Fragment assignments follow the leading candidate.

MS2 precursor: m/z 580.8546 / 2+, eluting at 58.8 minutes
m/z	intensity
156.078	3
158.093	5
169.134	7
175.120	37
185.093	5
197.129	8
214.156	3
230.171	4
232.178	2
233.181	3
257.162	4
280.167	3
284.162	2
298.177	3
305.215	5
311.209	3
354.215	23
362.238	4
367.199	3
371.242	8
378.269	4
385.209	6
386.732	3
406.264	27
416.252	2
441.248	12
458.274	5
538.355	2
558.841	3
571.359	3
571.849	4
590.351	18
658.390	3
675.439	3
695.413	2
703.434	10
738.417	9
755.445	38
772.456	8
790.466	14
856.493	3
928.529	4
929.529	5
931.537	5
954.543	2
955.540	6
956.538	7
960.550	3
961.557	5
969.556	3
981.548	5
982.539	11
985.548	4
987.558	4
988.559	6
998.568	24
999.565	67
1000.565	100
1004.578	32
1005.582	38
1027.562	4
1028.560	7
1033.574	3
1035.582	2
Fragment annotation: 175.120 (y1 +R) | 371.242 (y3 +PV) | 458.274 (y4 +S) | 571.359 (y5 +I) | 658.390 (y6 +S) | 755.445 (y7 +P) | 406.264 (b1 +(tmtpro)-T) | 590.351 (b3 +PS) | 703.434 (b4 +I) | 790.466 (b5 +S) | 158.093 (y1-NH3) | 257.162 (y2-NH3) | 354.215 (y3-NH3) | 441.248 (y4-NH3) | 738.417 (y7-NH3) | 772.456 (b5-H2O) | 378.269 (a1) | 675.439 (a4) | 571.849 (prec-H2O 2+) | 280.167 (PSI-H2O internal) | 284.162 (SPV internal) | 298.177 (PSI internal) | 385.209 (PSIS internal) | 305.215 (whole tag)
Assignment: (tmtpro)-TPSISPVR, very strong, 99%
Chemical formula: C45[13C]7H90N12[15N]2O15 | Calculated monoisotopic mass: 1159.6886 Da | Precursor error: +5.2 ppm | Matched intensity: 38% | Bond coverage: 6 of 7 | Taxon: Mus musculus | Measured neutral mass: 1159.695 Da | Order taken from the database: P6-V7

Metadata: Species sampled: Mus musculus. Sample details: run type: fraction series; material: hippocampus; fraction: 40. Enzymatic digestion was performed using trypsin. Data were collected with HCD fragmentation on Orbitrap Exploris 480.